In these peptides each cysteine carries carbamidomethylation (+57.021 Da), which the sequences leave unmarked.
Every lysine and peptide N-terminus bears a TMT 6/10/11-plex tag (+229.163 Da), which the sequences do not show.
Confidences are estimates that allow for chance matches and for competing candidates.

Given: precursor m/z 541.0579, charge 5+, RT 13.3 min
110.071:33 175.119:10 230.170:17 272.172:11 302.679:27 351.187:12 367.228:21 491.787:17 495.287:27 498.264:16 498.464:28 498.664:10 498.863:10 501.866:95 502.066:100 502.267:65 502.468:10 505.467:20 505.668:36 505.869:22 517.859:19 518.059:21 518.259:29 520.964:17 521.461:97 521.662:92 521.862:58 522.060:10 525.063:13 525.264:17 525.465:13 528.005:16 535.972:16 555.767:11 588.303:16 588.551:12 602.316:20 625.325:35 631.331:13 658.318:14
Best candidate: HQHS[Phospho]EDKGS[Phospho]ETEGKER, probability 0.55 / HQHS[Phospho]EDKGSET[Phospho]EGKER, probability 0.30 / something unlisted, probability 0.15
The peaks do not settle the modification site.
Organism: Danio rerio
Observed mass: 2700.253 Da
Fragment annotation (best match): 175.119 y(1) +R; 367.228 b(1) +H; 495.287 b(2) +Q; 602.316 y(9)-H3PO4^2; 351.187 b(4)-H3PO4^2; 521.461 precursor-H3PO4^5; 110.071 immonium H; 230.170 intact tag; 521.662 precursor-H3PO4^5+i; 521.862 precursor-H3PO4^5+2i; 522.060 precursor-H3PO4^5+3i

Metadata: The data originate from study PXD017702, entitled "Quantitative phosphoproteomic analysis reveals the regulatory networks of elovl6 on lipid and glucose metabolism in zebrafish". Sample from Danio rerio. Conditions of this sample: material: liver; extract: IMAC phosphopeptide enrichment; tmt mix: wild type and elovl6 knockout livers. The enzyme used for digestion was trypsin. Mass spectrometer Q Exactive Plus, fragmentation HCD.